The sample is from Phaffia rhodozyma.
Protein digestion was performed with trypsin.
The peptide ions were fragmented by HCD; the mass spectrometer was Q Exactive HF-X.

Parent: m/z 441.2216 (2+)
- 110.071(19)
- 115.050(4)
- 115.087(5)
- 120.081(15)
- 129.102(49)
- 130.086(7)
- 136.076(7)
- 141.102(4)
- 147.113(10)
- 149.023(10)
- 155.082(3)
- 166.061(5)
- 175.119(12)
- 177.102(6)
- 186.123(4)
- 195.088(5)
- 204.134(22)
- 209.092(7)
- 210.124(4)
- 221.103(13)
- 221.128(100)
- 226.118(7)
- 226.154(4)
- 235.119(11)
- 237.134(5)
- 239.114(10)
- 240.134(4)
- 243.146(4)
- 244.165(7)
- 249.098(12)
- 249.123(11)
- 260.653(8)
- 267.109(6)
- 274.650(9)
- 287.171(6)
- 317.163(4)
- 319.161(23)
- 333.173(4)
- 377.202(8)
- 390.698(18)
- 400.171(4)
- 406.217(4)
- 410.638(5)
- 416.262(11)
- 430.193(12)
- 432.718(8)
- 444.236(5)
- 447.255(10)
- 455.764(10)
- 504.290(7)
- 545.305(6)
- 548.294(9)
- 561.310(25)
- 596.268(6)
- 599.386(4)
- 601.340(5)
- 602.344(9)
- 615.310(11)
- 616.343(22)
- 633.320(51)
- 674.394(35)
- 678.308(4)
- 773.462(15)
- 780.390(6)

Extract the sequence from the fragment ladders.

The neutral mass is 880.429 Da for the 2+ precursor at m/z 441.2216.

The y series goes from the C-terminus, and its starting value is water plus a proton (19.018):
y1 147.113: +128.095 = K
y2 204.134: +57.021 = G
y3 319.161: +115.027 = a mass that would fit D
y4 447.255: +128.094 = K
y ion 633.320: +186.065 = a gap that fits W, or A + D, or E + G (order open)
y ion 780.390: +147.070 = F
From the end of the y ladder to the whole peptide (MH+): 101.05 = T

Stepping through the b ions from the N-terminus, beginning from a proton (1.007):
b2 249.123: +248.116 = a gap that fits F + T (order open)
b ion 678.308: +429.185 = a gap of unknown composition
Last b ion to MH+ minus water: 185.12 = a gap that fits G + K (order open)

So far the sequence reads TF(186.065 Da)K(115.027 Da)GK, with masses in place of the unread parts.

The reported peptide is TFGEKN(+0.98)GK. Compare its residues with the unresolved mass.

186.065 Da is GE, whose residues add up to 186.064.
115.027 Da is N(+0.98), whose residues add up to 115.027.
Calculated mass 880.429 Da; observed 880.429 Da.

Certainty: 99%
Identified fragments:
| m/z | ion |
|---|---|
| 120.081 | imm F |
| 129.102 | y1-18 |
| 130.086 | y1-17 |
| 147.113 | y1 |
| 186.123 | y2-18 |
| 204.134 | y2 |
| 221.128 | a2 |
| 249.123 | b2 |
| 317.163 | y6^2 |
| 319.161 | y3 |
| 390.698 | y7^2 |
| 430.193 | int GEKN(+0.98) |
| 447.255 | y4 |
| 615.310 | y6-18 |
| 633.320 | y6 |
| 678.308 | b6 |
| 780.390 | y7 |